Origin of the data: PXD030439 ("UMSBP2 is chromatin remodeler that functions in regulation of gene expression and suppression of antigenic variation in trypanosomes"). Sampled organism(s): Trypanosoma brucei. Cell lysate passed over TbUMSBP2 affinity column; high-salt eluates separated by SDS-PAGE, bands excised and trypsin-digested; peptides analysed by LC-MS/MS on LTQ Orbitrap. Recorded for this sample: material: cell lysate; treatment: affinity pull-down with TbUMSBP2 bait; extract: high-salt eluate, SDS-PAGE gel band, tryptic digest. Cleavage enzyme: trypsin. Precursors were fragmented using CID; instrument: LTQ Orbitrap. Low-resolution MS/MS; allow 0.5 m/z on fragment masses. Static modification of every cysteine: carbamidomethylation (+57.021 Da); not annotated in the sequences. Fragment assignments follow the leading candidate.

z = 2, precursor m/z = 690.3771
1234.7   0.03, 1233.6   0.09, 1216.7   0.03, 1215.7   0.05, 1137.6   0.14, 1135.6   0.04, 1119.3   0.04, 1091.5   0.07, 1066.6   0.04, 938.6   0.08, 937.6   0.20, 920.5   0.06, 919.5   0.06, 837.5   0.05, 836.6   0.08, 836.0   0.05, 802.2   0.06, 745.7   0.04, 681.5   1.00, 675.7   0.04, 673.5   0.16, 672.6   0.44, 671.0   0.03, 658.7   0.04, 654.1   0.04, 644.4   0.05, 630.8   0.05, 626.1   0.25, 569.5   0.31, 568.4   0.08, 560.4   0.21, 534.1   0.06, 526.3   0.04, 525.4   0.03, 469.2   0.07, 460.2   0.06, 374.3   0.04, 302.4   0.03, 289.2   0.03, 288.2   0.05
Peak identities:
| m/z | ion |
|---|---|
| 374.3 | y3 |
| 560.4 | y5 |
| 673.5 | y6 |
| 836.6 | y7 |
| 937.6 | y8 |
| 469.2 | y8++ |
| 1066.6 | y9 |
| 534.1 | y9++ |
| 1137.6 | y10 |
| 569.5 | y10++ |
| 626.1 | y11++ |
| 1233.6 | b11 |
| 919.5 | y8-H2O |
| 526.3 | b5-H2O |
| 1215.7 | b11-H2O |
| 681.5 | precursor-H2O++ |
| 837.5 | y7 M+1 |
| 938.6 | y8 M+1 |
| 1234.7 | b11 M+1 |
Interpretation: EIAETYLGEKVK (confidence 0.99)
Modified residues: none
Elemental formula: C62H102N14O21
Species: Trypanosoma brucei
Neutral mass: 1378.740 Da